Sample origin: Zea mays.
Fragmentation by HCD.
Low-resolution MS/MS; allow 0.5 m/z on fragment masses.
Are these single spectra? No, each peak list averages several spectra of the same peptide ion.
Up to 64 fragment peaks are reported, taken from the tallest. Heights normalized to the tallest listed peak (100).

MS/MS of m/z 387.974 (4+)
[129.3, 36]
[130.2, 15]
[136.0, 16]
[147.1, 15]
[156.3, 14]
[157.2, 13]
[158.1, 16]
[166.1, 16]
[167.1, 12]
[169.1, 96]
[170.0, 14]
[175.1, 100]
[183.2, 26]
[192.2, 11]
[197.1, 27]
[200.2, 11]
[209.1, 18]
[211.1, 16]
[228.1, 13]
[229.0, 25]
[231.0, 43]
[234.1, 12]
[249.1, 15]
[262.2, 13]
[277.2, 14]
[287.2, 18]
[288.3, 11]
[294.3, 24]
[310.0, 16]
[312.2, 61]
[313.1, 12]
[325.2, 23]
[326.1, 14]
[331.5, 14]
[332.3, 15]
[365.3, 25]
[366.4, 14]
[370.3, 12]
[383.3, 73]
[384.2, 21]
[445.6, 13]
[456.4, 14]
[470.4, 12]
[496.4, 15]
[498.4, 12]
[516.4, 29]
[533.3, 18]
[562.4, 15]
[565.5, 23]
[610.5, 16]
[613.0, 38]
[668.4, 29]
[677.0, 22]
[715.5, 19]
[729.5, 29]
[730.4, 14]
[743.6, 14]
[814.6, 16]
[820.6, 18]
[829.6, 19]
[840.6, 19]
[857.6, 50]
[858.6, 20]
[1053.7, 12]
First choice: PVQTFRPINIAHR, 99%
Modifications: none
Calculated mass: 1547.8685 Da
Ion assignments:
158.1,y1-17
169.1,a2
175.1,y1
192.2,y3^2
197.1,b2
312.2,y2
325.2,b3
365.3,b6^2
383.3,y3
384.2,y3 M+1
470.4,b8^2
496.4,y4
562.4,y9^2
610.5,b11-18^2 or y5
613.0,y10^2
677.0,y11^2
729.5,b6
730.4,b6 M+1
820.6,y7
1053.7,b9